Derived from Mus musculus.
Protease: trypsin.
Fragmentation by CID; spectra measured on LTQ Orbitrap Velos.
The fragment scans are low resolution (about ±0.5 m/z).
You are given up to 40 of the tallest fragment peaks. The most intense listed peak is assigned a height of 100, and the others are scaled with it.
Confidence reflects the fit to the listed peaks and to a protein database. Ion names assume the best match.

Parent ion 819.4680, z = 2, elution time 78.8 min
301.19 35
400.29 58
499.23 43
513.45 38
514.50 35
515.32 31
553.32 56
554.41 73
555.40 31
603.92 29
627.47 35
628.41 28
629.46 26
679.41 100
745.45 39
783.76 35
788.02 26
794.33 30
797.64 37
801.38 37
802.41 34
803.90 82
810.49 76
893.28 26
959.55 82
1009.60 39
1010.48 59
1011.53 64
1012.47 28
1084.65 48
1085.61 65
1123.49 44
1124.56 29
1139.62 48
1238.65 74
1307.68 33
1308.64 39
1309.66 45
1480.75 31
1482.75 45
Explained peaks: y6 at 679.41; y7 at 794.33; y8 at 893.28; y10 at 1139.62; y11 at 1238.65; b1 at 301.19; b2 at 400.29; b3 at 499.23; b5 at 745.45; b7 at 959.55; p-H2O(2+) at 810.49
Candidate peptides:
- [TMT6plex]-AVVFVVDSAAFQR (99%)
Modified residues: a TMT 6/10/11-plex tag on the N-terminus
Chemical formula: C73[13C]4H121N18[15N]O20
Precursor error: +4.6 ppm
Intensity explained: 34%
Bond coverage: 6 of 12
Protein: Signal recognition particle receptor subunit beta (Srprb, P47758)
Location: 136-148
Order not shown by the fragments: F4-V5, S8-R13